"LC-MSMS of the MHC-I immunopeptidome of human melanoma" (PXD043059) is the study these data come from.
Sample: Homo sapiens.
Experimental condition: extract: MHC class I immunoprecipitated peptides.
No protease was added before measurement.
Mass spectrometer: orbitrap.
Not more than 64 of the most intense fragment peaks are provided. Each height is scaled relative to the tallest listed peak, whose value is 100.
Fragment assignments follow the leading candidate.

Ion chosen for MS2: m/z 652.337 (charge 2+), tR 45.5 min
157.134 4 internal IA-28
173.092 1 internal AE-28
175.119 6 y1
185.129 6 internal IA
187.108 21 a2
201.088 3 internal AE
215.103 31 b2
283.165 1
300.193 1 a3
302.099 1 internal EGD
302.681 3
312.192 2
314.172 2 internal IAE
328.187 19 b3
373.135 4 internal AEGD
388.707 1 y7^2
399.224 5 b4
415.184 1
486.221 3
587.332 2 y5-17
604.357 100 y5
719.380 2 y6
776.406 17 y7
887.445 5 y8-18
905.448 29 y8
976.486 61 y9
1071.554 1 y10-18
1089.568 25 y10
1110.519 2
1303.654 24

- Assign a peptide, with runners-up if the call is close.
  DVIAEGDPGFKR
Certainty: secure, 99%
Close rivals: none close